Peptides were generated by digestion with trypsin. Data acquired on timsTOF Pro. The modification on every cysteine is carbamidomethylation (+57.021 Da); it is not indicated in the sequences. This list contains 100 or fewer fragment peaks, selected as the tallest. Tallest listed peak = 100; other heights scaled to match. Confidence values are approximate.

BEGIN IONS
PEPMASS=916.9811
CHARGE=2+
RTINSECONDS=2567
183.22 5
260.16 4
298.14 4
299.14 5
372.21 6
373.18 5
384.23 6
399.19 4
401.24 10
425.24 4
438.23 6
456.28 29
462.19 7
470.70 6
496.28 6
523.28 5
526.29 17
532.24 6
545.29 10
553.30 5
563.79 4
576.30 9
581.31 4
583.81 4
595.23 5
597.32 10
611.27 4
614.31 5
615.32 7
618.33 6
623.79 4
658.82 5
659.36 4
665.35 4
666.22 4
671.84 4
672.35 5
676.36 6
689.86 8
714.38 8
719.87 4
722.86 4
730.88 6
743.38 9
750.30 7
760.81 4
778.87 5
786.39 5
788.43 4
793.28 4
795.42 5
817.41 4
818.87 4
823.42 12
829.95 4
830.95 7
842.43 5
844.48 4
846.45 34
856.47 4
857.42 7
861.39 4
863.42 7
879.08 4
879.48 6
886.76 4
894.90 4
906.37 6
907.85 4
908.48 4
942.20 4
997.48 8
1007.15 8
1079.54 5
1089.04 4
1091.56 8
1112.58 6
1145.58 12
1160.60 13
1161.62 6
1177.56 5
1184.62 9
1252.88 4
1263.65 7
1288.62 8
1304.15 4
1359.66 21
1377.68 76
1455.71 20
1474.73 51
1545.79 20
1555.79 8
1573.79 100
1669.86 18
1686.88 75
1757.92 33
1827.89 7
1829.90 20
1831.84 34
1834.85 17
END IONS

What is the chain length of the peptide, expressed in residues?
Residues: 17.

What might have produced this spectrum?
LSDLFNRPFATDPVIAG (99%)

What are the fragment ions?
260.16 y3 | 298.14 b3-18 | 425.24 internal DPVI | 456.28 y5 | 532.24 internal PFATD | 576.30 b5 | 581.31 b10^2 | 672.35 y7 | 846.45 b7 | 1359.66 b12-18 | 1377.68 b12 | 1474.73 b13 | 1555.79 b14-18 | 1573.79 b14 | 1669.86 b15-17 | 1686.88 b15 | 1757.92 b16